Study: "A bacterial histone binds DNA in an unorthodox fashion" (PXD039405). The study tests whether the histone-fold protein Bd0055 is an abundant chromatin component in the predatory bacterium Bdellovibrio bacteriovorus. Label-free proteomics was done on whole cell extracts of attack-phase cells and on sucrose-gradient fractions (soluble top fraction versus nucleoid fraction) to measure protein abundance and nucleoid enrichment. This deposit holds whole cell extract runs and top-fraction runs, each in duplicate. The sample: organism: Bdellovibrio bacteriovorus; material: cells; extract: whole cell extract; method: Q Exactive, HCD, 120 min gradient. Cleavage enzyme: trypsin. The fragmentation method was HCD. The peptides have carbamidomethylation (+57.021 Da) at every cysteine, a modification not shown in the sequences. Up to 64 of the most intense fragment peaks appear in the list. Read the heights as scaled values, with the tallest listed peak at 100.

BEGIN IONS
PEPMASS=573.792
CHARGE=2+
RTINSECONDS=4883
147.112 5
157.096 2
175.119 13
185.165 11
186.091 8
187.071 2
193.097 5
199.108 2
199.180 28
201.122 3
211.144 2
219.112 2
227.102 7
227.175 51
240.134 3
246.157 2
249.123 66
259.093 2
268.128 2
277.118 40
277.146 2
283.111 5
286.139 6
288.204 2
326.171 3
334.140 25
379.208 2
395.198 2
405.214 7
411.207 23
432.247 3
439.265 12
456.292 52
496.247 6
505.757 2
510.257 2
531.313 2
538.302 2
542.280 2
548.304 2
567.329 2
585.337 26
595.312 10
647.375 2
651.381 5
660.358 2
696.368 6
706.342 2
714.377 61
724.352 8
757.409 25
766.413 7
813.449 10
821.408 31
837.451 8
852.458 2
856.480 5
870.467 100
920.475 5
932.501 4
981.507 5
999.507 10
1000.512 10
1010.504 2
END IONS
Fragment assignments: y1 +R 175.119; y2 +A 246.157; y4 +PL 456.292; y5 +E 585.337; y6 +E 714.377; y7 +V 813.449; y8 +G 870.467; y9 +E 999.507; b2 +FE 277.118; b3 +G 334.140; y4-NH3 439.265; y5-H2O 567.329; y6-H2O 696.368; y8-H2O 852.458; y9-H2O 981.507; a2 249.123; int GV 157.096; int EG 187.071; int EP-CO 199.108; int PL 211.144; int EP 227.102; int EE 259.093; int EGV-H2O 268.128; int EGV 286.139; y9 13C 1000.512
First choice: FEGVEEPLAR
Probability: 99%
PTMs: none | Molecular formula: C51H79N13O17 | Calculated monoisotopic mass: 1145.5717 Da | Intensity explained: 61% | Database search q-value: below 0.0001